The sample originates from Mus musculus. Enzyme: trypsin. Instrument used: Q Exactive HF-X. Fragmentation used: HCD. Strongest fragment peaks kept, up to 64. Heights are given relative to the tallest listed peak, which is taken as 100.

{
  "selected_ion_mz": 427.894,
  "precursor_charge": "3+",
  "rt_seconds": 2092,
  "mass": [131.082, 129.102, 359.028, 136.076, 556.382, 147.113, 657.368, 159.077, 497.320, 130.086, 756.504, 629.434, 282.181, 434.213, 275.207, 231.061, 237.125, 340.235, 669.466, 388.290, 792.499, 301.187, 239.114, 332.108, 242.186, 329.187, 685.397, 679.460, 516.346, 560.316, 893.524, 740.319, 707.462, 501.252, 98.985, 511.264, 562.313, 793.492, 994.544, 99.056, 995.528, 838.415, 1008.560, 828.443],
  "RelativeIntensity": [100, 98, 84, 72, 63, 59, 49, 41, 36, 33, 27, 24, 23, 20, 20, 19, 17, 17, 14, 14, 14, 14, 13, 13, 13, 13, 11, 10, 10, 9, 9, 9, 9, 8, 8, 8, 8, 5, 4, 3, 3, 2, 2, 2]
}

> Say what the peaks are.
129.102 is y_1-H2O, 130.086 is y_1-NH3, 131.082 is a_2, 136.076 is immonium Y, 147.113 is y_1, 159.077 is b_2, 275.207 is y_2, 332.108 is internal DDT, 388.290 is y_3, 516.346 is y_4, 629.434 is y_5, 792.499 is y_6, 1008.560 is y_8

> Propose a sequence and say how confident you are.
SADDTYLQLKK
Confidence: very strong, 99%

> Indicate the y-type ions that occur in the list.
y1, y2, y3, y4, y5, y6 and y8.

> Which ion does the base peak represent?
The signal at m/z 131.082 is annotated a_2: the first 2 residues (SA), charge 1+, minus CO.